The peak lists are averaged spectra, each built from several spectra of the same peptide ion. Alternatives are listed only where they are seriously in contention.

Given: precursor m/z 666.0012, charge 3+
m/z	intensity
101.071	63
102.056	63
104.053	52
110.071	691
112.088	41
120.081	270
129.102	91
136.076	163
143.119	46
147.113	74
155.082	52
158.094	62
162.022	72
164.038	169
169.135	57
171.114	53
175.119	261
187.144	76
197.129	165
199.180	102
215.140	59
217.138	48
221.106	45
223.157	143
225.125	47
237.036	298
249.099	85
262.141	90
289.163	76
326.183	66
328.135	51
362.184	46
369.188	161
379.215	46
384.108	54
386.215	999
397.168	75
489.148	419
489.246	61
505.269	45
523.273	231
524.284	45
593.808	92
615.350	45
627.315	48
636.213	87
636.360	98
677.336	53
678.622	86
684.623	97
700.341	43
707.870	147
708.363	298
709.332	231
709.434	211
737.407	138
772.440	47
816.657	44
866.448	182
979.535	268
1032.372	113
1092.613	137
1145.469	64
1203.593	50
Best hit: QLCFM[Oxidation]QHIIETLHPGGR
Estimated probability: 99%
Lower-ranked matches: none
Modified residues: oxidation on M5 | Molecular formula: C87H138N26O24S2 | Share of listed intensity explained: 53% | Species: Escherichia coli | Stretches of unproven order: Q1-H7
Peaks accounted for: 386.215: y4, 110.071: imm. H, 120.081: imm. F, 979.535: y9, 175.119: y1, 523.273: y5, 866.448: y8, 197.129: internal-TL-18, 369.188: y4-17, 737.407: y7, 1092.613: y10, 636.360: y6, 262.141: y5^2+, 187.144: internal-TL-28, 289.163: y3, 101.071: a1, 102.056: imm. E, 158.094: y1-17, 215.140: internal-TL, 155.082: internal-PG, 104.053: imm. M, 328.135: b3-17, 225.125: b2-17, 379.215: internal-QHI, 524.284: y5 M+1, 112.088: imm. R-17

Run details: Source species: Escherichia coli. The spectra were recorded with HCD fragmentation.